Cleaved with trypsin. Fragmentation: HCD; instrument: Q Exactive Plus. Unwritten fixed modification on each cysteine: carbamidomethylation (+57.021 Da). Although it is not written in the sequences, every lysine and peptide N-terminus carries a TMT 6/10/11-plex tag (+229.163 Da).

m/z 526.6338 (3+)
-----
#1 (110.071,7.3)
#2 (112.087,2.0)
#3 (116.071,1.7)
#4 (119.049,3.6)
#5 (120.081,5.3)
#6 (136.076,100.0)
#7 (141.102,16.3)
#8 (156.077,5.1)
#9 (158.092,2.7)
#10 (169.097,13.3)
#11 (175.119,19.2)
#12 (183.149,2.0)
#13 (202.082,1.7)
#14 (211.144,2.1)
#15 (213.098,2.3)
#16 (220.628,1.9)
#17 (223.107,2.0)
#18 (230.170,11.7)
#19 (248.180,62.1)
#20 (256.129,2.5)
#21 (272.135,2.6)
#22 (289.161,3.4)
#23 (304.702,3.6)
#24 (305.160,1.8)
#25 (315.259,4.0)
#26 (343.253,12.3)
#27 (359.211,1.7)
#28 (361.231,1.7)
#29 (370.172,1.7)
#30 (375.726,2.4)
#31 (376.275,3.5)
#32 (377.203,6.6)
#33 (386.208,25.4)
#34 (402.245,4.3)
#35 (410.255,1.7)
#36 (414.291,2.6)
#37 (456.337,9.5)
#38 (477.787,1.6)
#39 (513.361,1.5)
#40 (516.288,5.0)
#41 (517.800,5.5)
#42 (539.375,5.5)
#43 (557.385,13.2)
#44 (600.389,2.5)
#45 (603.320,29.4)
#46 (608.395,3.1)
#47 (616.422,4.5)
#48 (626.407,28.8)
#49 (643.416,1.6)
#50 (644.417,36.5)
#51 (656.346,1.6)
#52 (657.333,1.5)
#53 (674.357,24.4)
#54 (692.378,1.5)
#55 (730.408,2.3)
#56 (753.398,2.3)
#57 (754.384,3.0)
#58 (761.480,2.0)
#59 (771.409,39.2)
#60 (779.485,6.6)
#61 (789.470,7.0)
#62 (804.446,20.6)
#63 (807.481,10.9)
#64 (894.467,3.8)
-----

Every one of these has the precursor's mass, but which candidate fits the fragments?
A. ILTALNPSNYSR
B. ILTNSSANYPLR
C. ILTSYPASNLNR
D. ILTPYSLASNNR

(C)

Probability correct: 0.99
Annotated peaks: {"136.08": "Imm-Y", "771.41": "y7", "644.42": "b4", "603.32": "y5", "626.41": "b4-H2O", "386.21": "y7++", "674.36": "y6", "175.12": "y1", "141.10": "int(PA-CO)", "169.10": "int(PA)", "557.39": "b3", "343.25": "b1", "230.17": "tag ion", "807.48": "b5", "456.34": "b2", "789.47": "b5-H2O", "377.20": "y7-H2O++", "779.49": "a5", "539.38": "b3-H2O", "516.29": "y4", "616.42": "a4", "402.25": "y3", "315.26": "a1", "289.16": "y2", "754.38": "y7-NH3", "158.09": "y1-NH3", "272.14": "y2-NH3", "256.13": "int(PAS)", "753.40": "y7-H2O", "112.09": "Imm-R-NH3", "370.17": "int(PASN)", "202.08": "int(SN)", "656.35": "y6-H2O", "657.33": "y6-NH3"}